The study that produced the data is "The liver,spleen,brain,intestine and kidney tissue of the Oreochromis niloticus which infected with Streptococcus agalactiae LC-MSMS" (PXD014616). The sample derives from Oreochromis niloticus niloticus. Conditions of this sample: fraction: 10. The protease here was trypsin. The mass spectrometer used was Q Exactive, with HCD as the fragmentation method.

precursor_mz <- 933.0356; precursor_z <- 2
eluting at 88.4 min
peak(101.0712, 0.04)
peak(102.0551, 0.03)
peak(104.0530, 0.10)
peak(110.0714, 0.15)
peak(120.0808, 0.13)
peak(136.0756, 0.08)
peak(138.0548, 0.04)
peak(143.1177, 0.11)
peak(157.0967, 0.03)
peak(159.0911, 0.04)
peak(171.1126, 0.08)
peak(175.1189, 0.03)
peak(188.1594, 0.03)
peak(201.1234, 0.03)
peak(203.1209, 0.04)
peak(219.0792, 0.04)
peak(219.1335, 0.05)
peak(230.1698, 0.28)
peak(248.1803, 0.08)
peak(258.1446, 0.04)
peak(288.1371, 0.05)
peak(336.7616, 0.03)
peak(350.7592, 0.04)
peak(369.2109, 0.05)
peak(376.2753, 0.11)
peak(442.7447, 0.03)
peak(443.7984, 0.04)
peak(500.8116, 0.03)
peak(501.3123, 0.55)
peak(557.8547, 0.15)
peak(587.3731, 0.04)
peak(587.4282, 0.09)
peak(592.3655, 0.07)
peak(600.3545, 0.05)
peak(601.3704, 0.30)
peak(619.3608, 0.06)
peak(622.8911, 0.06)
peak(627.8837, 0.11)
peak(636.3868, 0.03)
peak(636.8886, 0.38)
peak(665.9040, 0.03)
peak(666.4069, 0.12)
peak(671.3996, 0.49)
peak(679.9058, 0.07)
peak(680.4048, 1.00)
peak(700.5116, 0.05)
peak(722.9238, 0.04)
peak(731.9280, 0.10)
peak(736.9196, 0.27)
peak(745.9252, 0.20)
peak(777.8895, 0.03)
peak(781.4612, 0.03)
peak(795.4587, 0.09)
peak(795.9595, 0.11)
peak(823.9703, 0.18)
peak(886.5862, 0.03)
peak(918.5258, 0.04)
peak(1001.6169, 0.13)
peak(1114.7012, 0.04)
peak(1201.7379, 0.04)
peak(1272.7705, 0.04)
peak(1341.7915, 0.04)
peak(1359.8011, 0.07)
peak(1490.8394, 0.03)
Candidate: [TMT6plex]-K[TMT6plex]LWDLSASMVGLS, high
Monoisotopic mass: 1864.0534 Da | Mass error: +1.7 ppm | Share of listed intensity explained: 66% | Precursor neutral mass: 1864.057 Da | Order not fixed by the main ion series: L12-S13
Annotated peaks: 219.1335: y2 | 587.4282: b1 | 700.5116: b2 | 886.5862: b3 | 1001.6169: b4 | 1114.7012: b5 | 1201.7379: b6 | 601.3704: b6++ | 1272.7705: b7 | 636.8886: b7++ | 1359.8011: b8 | 680.4048: b8++ | 1490.8394: b9 | 745.9252: b9++ | 795.4587: b10++ | 823.9703: b11++ | 201.1234: y2-H2O | 258.1446: y3-H2O | 592.3655: b6-H2O++ | 627.8837: b7-H2O++ | 1341.7915: b8-H2O | 671.3996: b8-H2O++ | 736.9196: b9-H2O++ | 143.1177: int GL-CO | 157.0967: int VG | 171.1126: int GL | 219.0792: int SM | 288.1371: int MVG | 104.0530: imm(M) | 159.0911: imm(W) | 230.1698: whole tag | 795.9595: b10++ isotope